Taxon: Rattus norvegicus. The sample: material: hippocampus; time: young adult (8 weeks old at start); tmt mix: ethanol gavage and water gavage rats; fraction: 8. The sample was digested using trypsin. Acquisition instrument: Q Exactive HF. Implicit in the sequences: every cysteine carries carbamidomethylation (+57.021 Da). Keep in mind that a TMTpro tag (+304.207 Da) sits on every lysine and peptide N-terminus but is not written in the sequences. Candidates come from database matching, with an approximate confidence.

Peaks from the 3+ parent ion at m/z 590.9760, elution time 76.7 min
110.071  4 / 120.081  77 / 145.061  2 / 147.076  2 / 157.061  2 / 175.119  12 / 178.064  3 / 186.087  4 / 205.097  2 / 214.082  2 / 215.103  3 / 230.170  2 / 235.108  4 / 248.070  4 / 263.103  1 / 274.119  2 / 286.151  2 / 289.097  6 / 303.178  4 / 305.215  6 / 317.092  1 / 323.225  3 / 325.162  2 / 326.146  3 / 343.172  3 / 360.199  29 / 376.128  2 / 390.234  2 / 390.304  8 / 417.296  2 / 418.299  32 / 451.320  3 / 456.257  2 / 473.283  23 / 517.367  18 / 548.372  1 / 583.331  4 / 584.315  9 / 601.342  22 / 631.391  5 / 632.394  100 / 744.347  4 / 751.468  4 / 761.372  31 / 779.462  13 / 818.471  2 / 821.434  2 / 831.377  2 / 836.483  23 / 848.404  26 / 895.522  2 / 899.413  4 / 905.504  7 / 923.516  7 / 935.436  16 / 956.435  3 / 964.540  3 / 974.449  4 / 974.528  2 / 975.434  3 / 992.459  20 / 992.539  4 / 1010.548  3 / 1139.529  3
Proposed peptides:
- IVDFGSSCQLGQR - high, 99%
Mods: only the fixed ones | Formula: C69[13C]7H124N20[15N]2O24S | Calculated mass: 1769.9055 Da | Error: +0.4 ppm | Intensity explained: 91% | Bond coverage: 12 of 12 | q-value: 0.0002 | Measured neutral mass: 1769.906 Da | Order not shown by the fragments: none
What each peak is:
- b3, 632.394
- imm(F), 120.081
- b1, 418.299
- y6, 761.372
- y3, 360.199
- y7, 848.404
- y4, 473.283
- b5, 836.483
- y5, 601.342
- y9, 992.459
- b2, 517.367
- y8, 935.436
- b4, 779.462
- y1, 175.119
- y5-NH3, 584.315
- a1, 390.304
- b6, 923.516
- b6-H2O, 905.504
- internal-CQ, 289.097
- intact tag, 305.215
- y9-H2O, 974.449
- y6-NH3, 744.347
- b7-H2O, 992.539
- a4, 751.468
- y2, 303.178
- internal-SC, 248.070
- internal-GQ, 186.087
- internal-DF-CO, 235.108
- b7, 1010.548
- y3-NH3, 343.172
- internal-VD, 215.103
- y9-NH3, 975.434
- y10, 1139.529
- y4-NH3, 456.257
- y7-NH3, 831.377
- internal-FG, 205.097
- internal-SCQ, 376.128
- internal-GS, 145.061
- a6, 895.522
- y2-NH3, 286.151
- b5-H2O, 818.471
- internal-DF, 263.103